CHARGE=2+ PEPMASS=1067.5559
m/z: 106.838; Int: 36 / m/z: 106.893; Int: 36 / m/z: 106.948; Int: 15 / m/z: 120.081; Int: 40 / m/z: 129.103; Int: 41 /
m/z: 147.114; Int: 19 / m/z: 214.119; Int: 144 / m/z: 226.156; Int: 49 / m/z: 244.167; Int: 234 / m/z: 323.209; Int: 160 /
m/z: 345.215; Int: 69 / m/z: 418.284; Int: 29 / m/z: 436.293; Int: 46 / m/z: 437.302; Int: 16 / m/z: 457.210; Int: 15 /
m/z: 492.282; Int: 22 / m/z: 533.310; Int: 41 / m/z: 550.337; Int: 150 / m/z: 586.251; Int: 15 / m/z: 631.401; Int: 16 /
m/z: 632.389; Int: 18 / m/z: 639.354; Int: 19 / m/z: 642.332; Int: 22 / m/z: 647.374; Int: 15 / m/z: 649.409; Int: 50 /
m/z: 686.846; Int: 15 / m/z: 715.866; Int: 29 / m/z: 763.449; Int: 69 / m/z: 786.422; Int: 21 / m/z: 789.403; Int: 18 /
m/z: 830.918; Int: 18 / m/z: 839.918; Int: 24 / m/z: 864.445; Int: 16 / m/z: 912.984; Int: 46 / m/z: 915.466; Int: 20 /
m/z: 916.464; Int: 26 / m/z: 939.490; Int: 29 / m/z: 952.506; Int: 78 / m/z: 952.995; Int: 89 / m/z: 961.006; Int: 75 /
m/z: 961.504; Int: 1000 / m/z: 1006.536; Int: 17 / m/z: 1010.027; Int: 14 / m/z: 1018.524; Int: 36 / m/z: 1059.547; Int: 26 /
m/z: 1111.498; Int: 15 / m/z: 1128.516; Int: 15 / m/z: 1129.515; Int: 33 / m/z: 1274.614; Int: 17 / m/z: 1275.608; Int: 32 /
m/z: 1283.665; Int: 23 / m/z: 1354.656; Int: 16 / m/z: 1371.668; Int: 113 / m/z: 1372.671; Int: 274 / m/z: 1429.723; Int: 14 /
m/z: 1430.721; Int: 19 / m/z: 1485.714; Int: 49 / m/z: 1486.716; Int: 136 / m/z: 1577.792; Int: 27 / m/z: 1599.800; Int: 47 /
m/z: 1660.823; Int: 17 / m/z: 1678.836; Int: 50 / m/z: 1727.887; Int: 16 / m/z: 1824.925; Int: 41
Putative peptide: VNPPKINPPFDEFFFTPK [very strong, 99%]
PTMs: none; Chemical formula: C105H148N22O26; Intensity explained: 37%; Backbone bonds with an ion: 11 of 17; Precursor neutral mass: 2133.097 Da; Peptide ends: one end was not made by the enzyme
What each peak is: {"y2": 244.167, "int. PPK": 323.209, "int. PPKIN": 550.337, "b2": 214.119, "y11": 1371.668, "y16++": 961.006, "y3": 345.215, "b7": 763.449, "b6": 649.409, "y2-H2O": 226.156, "y12": 1485.714, "int. PPKI": 436.293, "y1-H2O": 129.103, "immonium F": 120.081, "y4": 492.282, "y6": 786.422, "y7": 915.466, "y1": 147.114, "y5": 639.354, "y10": 1274.614, "b6-H2O": 631.401, "int. PPFDE": 586.251, "int. PPFD": 457.210}

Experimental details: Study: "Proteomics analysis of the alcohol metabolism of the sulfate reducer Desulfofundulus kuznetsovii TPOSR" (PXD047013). The sample under study is from Desulfofundulus sp. TPOSR. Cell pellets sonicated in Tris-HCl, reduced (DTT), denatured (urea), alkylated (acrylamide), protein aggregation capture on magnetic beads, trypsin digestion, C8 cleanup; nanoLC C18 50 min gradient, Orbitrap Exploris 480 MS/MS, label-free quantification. The sample: strain: TPOSR (DSM 110707); genome: GCF_011393055.1; material: cells; treatment: lactate (20 mM) as electron donor; time: mid-exponential phase. The peptides result from digestion with trypsin. Spectra were recorded on Orbitrap Exploris 480 using HCD fragmentation.